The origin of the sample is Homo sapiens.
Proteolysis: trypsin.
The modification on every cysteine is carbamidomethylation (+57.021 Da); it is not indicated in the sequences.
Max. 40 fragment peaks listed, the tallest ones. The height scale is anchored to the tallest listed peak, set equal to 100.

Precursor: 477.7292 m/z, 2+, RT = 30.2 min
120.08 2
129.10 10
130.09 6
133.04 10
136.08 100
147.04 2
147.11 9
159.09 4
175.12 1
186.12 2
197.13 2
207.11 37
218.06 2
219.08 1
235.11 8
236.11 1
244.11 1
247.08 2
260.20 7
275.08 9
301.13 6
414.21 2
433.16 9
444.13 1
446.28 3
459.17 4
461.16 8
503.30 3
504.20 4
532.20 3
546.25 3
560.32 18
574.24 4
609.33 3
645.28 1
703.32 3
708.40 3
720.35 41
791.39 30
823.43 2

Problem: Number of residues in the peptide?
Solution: Its length is 8 residues.

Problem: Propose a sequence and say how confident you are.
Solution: YACGGWLK
Estimated probability: 0.98

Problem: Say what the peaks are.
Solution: 129.10 y1-18, 130.09 y1-17, 133.04 immonium C(cam), 136.08 immonium Y, 147.11 y1, 159.09 immonium W, 207.11 a2, 218.06 internal CG, 235.11 b2, 244.11 internal GW, 260.20 y2, 275.08 internal CGG, 301.13 internal GGW, 414.21 internal GGWL, 446.28 y3, 461.16 internal CGGW, 503.30 y4, 560.32 y5, 703.32 y6-17, 720.35 y6, 791.39 y7

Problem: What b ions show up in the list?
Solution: b2.

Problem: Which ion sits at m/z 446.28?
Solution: m/z 446.28 = y3; the last 3 residues (WLK), charge 1+.

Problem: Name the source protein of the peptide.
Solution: Neprilysin (MME, P08473), residues 86 to 93; number of other genes with the same peptide: 1.